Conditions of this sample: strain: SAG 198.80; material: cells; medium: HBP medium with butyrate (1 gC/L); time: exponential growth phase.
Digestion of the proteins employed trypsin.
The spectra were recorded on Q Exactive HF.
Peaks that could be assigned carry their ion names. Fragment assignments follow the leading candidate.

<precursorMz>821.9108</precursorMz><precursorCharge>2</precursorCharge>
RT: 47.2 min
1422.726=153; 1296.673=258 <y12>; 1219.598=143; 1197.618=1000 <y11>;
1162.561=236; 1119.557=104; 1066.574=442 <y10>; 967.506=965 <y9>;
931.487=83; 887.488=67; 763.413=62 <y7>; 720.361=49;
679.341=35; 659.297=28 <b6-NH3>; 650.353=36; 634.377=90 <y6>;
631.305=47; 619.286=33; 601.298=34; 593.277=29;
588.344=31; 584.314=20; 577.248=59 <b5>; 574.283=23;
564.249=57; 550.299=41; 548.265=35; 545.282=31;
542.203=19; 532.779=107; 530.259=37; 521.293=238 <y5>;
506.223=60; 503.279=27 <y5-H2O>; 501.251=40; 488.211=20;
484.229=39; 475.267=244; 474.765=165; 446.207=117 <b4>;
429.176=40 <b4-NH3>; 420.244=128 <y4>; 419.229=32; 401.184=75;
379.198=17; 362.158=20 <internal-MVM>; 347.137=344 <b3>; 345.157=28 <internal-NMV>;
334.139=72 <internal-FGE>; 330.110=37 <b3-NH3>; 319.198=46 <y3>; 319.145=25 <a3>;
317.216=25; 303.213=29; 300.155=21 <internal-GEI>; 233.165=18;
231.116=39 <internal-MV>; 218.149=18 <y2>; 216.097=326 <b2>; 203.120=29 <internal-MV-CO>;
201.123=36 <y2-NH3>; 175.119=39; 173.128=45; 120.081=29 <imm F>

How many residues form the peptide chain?
It contains 15 residues.

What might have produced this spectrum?
TNMVMVFGEITTTAK, high